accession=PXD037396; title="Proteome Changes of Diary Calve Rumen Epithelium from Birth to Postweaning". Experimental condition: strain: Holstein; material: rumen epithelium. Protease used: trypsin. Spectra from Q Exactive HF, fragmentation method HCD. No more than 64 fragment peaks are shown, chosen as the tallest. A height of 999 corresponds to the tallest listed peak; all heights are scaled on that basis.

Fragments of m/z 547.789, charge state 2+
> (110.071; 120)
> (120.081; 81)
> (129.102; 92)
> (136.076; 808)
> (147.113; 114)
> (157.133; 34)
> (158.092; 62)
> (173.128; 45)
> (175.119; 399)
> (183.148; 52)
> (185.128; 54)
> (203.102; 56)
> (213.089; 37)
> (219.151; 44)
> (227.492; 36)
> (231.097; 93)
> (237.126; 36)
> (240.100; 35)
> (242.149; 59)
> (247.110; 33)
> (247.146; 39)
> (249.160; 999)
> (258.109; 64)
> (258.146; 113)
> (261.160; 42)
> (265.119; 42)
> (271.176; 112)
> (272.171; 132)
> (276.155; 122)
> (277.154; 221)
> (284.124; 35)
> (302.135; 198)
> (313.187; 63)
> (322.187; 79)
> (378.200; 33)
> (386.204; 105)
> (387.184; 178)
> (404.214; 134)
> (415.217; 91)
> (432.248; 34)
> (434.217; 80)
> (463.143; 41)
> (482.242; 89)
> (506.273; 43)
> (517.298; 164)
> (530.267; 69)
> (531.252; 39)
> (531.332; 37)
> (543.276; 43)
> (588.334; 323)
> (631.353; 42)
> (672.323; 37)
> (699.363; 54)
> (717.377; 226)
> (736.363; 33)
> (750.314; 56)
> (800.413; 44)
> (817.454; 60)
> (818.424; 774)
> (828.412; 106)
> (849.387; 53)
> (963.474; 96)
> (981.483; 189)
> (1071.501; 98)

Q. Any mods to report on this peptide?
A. Nope.

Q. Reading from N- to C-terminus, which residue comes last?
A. Lysine, symbol K.

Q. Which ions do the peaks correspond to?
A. 249.160 [a_2], 136.076 [Y immonium], 818.424 [y_7], 588.334 [y_5], 717.377 [y_6], 277.154 [b_2], 302.135 [int TEA], 981.483 [y_8], 387.184 [y_3-NH3], 517.298 [y_4], 404.214 [y_3], 276.155 [y_2], 147.113 [y_1], 258.146 [y_2-H2O], 386.204 [y_3-H2O], 963.474 [y_8-H2O], 231.097 [int TE], 129.102 [y_1-H2O], 415.217 [int TEAL], 482.242 [y_8-H2O 2+], 258.109 [int QE], 313.187 [int ALQ], 242.149 [int LQ], 203.102 [int TE-CO], 699.363 [y_6-H2O], 185.128 [int AL], 800.413 [y_7-H2O], 265.119 [int YT], 213.089 [int TE-H2O], 284.124 [int TEA-H2O], 157.133 [int AL-CO], 378.200 [b_3]

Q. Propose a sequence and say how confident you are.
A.
1) LYTEALQEK | 99%

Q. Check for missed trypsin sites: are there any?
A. The peptide contains none.

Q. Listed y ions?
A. y1, y2, y3, y4, y5, y6, y7 and y8.

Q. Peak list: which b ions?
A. b2 and b3.